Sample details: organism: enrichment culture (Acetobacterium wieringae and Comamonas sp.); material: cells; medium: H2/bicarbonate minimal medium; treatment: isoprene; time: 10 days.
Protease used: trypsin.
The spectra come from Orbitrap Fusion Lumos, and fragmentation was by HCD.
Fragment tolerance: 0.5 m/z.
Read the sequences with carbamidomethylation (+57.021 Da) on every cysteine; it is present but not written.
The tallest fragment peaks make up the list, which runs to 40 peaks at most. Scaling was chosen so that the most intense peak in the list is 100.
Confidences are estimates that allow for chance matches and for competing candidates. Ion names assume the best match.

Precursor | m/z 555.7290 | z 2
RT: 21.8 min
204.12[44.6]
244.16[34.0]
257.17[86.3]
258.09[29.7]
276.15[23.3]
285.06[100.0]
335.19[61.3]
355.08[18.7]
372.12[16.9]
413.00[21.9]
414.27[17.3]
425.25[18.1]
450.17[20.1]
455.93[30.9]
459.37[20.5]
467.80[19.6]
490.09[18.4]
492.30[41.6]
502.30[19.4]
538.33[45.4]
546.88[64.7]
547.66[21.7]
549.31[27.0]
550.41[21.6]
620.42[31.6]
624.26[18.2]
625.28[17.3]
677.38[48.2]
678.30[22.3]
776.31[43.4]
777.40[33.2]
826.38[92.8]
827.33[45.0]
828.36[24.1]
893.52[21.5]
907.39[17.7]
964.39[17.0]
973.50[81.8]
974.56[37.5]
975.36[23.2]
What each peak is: y2 204.12, y3 335.19, y4 450.17, y6 624.26, y8 826.38, y9 973.50, b2 285.06, b3 372.12, b7 776.31, b8 907.39, b9 964.39, a2 257.17, prec-H2O²⁺ 546.88, y8 13C 827.33, y9 13C 974.56
Putative peptide: HFSDSSDMGK
Conf.: secure, 99%
Chemical formula: C45H67N13O18S
Explained intensity: 53%
Bonds covered: 8 of 9
Observed mass: 1109.443 Da